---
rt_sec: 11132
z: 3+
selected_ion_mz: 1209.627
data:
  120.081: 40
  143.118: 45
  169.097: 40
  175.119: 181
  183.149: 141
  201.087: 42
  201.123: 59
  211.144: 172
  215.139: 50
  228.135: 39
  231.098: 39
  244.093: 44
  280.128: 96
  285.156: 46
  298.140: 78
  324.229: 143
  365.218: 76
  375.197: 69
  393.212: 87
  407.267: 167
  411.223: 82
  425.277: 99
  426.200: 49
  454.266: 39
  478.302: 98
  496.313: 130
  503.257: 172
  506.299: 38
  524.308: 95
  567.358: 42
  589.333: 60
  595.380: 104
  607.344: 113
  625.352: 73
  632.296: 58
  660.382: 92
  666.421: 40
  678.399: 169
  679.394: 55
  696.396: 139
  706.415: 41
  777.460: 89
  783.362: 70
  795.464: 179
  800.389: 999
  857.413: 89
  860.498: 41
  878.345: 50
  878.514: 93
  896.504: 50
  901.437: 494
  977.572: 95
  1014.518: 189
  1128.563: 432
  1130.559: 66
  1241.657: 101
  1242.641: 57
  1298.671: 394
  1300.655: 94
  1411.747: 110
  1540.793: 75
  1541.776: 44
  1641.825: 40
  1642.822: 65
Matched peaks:
y7 800.389
y8 901.437
y10 1128.563
y12 1298.671
y9 1014.518
y1 175.119
b8 795.464
internal PL 211.144
y4 503.257
internal PLL 324.229
internal PL-CO 183.149
b7 696.396
a5 496.313
b6-H2O 607.344
y13 1411.747
internal PLLTAV 595.380
y11 1241.657
internal PLLT 425.277
b3-H2O 280.128
b5 524.308
b10-H2O 977.572
b8-H2O 777.460
b4-H2O 393.212
b4 411.223
b3 298.140
y14 1540.793
b6 625.352
y7-NH3 783.362
y3 375.197
y15 isotope 1642.822
internal VT 201.123
y5 632.296
internal LT 215.139
b9 896.504
internal PAEQ 426.200
internal GIN 285.156
internal DQ 244.093
b2 201.087
y15 1641.825
internal AP 169.097
internal IN 228.135
internal TE 231.098
b5-H2O 506.299
Match: EAPLLTAVTVLTSMDQSDLTELGINLTPAEQAER
Est. probability: 90%
Modified residues: none
Matched intensity: 80%
Bonds covered: 21 of 33
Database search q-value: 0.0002
Protein: Orotidine 5'-phosphate decarboxylase (pyrF, B4EW04)
Organism: Proteus mirabilis
Stretches of unproven order: E1-A2, V10-L19, P28-A29, A32-E33

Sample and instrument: The study's record names Candida albicans and Proteus mirabilis HI4320. Sample conditions: strain: HI4320; medium: KBM cell culture medium; treatment: none (unconditioned medium); time: 5 h. The sample was digested using trypsin. For these measurements the instrument was Q Exactive HF.